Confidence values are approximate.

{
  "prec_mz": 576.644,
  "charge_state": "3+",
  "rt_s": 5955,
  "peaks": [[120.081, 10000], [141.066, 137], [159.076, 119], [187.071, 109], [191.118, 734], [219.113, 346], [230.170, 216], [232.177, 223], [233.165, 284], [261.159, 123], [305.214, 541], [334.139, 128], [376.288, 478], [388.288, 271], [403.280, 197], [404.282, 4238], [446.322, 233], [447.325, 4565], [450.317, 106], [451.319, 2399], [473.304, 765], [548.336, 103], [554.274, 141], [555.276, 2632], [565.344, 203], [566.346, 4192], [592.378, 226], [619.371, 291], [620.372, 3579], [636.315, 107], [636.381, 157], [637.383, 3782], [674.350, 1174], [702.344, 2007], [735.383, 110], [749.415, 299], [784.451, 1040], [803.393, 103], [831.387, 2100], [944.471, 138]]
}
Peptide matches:
  [TMTpro]-VC[Trioxidation]FELFADK[TMTpro]	90%
Molecular formula: C66[13C]14H124N12[15N]4O23S | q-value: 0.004 | Neutral mass: 1726.910 Da | Order not shown by the fragments: none
Interpreted peaks:
| m/z | ion |
|---|---|
| 120.08 | Imm-F |
| 159.08 | int AD-28 |
| 187.07 | int AD |
| 191.12 | int FA-28 |
| 219.11 | int FA |
| 233.17 | int LF-28 |
| 261.16 | int LF |
| 305.21 | cleaved tag |
| 334.14 | int FAD |
| 376.29 | a1 |
| 404.28 | b1 |
| 451.32 | y1 |
| 548.34 | y2-18 |
| 555.28 | b2 |
| 566.35 | y2 |
| 619.37 | y3-18 |
| 637.38 | y3 |
| 674.35 | a3 |
| 702.34 | b3 |
| 784.45 | y4 |
| 803.39 | a4 |
| 831.39 | b4 |
| 944.47 | b5 |

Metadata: The specimen is from Rattus norvegicus. The sample: material: hippocampus; time: aged (70 weeks old at start); tmt mix: ethanol gavage and water gavage rats; fraction: 17. The protease used was trypsin. Data acquired on Q Exactive HF.